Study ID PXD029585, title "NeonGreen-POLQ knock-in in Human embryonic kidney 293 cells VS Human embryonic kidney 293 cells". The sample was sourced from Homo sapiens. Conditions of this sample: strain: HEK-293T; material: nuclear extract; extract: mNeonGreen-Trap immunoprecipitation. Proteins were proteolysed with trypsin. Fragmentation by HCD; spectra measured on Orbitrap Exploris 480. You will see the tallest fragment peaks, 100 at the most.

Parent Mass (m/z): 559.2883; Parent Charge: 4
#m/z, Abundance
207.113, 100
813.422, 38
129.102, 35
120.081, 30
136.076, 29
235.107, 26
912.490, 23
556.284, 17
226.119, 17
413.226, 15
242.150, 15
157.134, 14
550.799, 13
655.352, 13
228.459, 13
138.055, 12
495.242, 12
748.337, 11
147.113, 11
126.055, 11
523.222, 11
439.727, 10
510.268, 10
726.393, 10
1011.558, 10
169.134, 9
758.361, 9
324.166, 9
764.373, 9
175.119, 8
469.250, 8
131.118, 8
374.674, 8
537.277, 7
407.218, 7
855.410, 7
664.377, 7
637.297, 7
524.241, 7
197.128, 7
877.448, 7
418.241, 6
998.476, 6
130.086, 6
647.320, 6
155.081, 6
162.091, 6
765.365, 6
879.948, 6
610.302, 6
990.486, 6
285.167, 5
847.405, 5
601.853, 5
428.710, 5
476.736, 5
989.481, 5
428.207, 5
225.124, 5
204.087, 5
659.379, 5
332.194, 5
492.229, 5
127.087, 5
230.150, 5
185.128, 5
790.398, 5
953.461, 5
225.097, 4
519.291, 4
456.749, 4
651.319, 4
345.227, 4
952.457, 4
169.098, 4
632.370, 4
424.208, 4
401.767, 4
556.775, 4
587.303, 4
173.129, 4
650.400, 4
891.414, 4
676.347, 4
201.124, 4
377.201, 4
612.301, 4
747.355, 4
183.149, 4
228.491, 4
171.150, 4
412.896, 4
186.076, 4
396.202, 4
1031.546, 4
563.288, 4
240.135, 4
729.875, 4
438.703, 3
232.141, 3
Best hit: SFLQPHSSNPQVVSAVSHQGK
Reliability: 99%
Calculated mass: 2233.1240 Da | Bond coverage: 12 of 20 | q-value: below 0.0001 | From protein: DNA polymerase eta (POLH, Q9Y253) | Protein positions: 662-682 | Neutral mass: 2233.124 Da | Order taken from the database: S1-F2, L3-Q4, P5-N9, P10-Q11, Q19-G20
Matched peaks: imm. F 120.081; y1-18 129.102; y1-17 130.086; y1 147.113; a2 207.113; b2 235.107; int. VSH 324.166; y3 332.194; y8^2 407.218; y12^3 412.896; y9^2 456.749; y4 469.250; int. PHSSN 523.222; y5 556.284; b11^2 612.301; y6 655.352; y7 726.393; b15^2 790.398; y8 813.422; y17^2 879.948; y9 912.490; b9 998.476; y10 1011.558